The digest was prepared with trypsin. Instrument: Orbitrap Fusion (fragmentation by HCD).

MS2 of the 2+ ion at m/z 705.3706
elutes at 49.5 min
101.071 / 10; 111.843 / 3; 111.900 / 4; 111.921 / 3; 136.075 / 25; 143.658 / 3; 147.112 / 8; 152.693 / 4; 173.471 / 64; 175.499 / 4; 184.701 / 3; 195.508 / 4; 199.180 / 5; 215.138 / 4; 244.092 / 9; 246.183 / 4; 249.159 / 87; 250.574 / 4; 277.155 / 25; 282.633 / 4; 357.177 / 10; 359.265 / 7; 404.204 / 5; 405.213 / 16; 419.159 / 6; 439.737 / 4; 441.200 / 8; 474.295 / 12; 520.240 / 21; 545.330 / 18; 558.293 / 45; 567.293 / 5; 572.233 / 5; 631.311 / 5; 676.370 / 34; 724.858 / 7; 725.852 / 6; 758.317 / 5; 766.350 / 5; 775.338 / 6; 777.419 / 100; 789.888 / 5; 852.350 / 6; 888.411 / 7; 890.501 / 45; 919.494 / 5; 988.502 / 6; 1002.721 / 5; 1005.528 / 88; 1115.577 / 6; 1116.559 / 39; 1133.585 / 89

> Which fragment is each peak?
- imm Q, 101.071
- imm Y, 136.075
- y1, 147.112
- int(IT), 215.138
- int(QD), 244.092
- y2, 246.183
- a2, 249.159
- b2, 277.155
- int(IQD), 357.177
- y3, 359.265
- b3, 405.213
- int(TMAD), 419.159
- y4, 474.295
- b4, 520.240
- y5, 545.330
- y10-H2O++, 558.293
- y10++, 567.293
- y6, 676.370
- y7, 777.419
- y8, 890.501
- y9-NH3, 988.502
- y9, 1005.528
- y10-H2O, 1115.577
- y10-NH3, 1116.559
- y10, 1133.585

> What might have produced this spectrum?
  YIQDITMADLVK - 99%

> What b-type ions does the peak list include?
b2, b3 and b4.

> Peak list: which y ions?
y1, y2, y3, y4, y5, y6, y7, y8, y9 and y10.

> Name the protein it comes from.
Cell wall protein Ecm33 (ecm33, B6JVD3), residues 174 to 185.

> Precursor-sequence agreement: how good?
The computed m/z is 705.3709; the error is therefore -0.4 ppm.